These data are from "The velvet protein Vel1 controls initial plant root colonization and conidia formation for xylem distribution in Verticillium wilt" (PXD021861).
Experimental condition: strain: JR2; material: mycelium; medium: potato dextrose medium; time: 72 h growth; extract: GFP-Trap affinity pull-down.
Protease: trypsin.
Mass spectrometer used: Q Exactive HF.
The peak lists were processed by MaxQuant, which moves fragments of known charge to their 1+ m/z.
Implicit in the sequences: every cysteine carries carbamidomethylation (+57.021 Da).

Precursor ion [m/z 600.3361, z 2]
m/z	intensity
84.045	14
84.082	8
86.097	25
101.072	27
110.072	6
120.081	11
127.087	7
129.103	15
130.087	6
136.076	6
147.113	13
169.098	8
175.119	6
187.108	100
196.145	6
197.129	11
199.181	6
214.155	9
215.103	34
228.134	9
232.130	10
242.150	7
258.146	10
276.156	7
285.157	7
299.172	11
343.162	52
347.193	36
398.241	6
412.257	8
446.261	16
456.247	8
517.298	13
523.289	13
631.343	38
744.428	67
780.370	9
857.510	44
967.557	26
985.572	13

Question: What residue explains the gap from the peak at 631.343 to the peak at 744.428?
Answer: Subtraction gives 113.085, which matches the residue mass of leucine or isoleucine (L/I) (113.084).

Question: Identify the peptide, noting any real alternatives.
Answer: DVQILNAVAEK (confidence 0.99)

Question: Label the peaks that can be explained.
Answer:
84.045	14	imm E-18
84.082	8	imm K-17
86.097	25	imm L/I
101.072	27	imm Q
110.072	6	none
120.081	11	none
127.087	7	none
129.103	15	y1-18
130.087	6	y1-17
136.076	6	none
147.113	13	y1
169.098	8	none
175.119	6	none
187.108	100	a2
196.145	6	none
197.129	11	none
199.181	6	none
214.155	9	int. QI-28
215.103	34	b2
228.134	9	int. VQ
232.130	10	none
242.150	7	int. QI
258.146	10	y2-18
276.156	7	y2
285.157	7	int. NAV
299.172	11	int. LNA
343.162	52	b3
347.193	36	y3
398.241	6	int. LNAV
412.257	8	int. ILNA
446.261	16	y4
456.247	8	b4
517.298	13	y5
523.289	13	none
631.343	38	y6
744.428	67	y7
780.370	9	none
857.510	44	y8
967.557	26	y9-18
985.572	13	y9

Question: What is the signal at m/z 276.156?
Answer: The peak at m/z 276.156 is y2: the last 2 residues (EK), charge 1+.

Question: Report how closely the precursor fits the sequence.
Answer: Since the calculated m/z is 600.3352, the error works out to +1.6 ppm.

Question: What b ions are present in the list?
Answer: b2, b3 and b4.